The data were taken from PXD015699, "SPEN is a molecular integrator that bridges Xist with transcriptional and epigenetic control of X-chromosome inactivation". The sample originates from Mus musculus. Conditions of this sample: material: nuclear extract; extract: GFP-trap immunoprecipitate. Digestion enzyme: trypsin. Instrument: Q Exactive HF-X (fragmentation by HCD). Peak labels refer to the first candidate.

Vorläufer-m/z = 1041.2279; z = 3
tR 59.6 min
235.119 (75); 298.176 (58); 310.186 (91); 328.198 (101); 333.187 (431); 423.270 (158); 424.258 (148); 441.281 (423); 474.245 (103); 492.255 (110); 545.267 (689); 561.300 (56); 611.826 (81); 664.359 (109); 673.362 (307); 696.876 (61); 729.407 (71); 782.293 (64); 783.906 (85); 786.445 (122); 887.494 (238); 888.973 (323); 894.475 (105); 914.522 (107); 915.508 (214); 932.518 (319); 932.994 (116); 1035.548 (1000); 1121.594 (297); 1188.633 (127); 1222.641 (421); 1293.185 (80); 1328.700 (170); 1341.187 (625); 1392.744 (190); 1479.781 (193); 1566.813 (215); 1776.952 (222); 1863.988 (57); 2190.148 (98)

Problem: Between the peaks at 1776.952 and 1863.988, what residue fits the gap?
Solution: The step is 87.036; serine (S) has residue mass 87.032 and matches it.

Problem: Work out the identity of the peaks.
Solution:
- y3 +GTR, 333.187
- y5 +PD, 545.267
- y6 +K, 673.362
- y7 +L, 786.445
- y8 +T, 887.494
- y10 +SF, 1121.594
- y10(2+), 561.300
- y11 +T, 1222.641
- y11(2+), 611.826
- y13 +GL, 1392.744
- y13(2+), 696.876
- y14 +S, 1479.781
- y15 +S, 1566.813
- y15(2+), 783.906
- y17 +PL, 1776.952
- y17(2+), 888.973
- y18 +S, 1863.988
- y22, 2190.148
- y24(2+) +SV, 1188.633
- y27(2+) +PHA, 1341.187
- b3 +QAK, 328.198
- b4 +L, 441.281
- b3-18, 310.186
- b4-18, 423.270
- b4-17, 424.258
- b7-17, 729.407
- b9-18, 914.522
- b9-17, 915.508
- b14-17, 1328.700
- b14-18(2+), 664.359
- precursor-17(3+), 1035.548
- internal PH, 235.119
- internal SPL, 298.176
- internal PHASV, 492.255

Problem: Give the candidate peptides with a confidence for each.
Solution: QAKLPHASVPSAASPLSSGLTSFTLKPDGTR
Conf.: secure

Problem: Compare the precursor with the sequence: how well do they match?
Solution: The m/z should be 1041.2262 in theory, so the error is +1.6 ppm.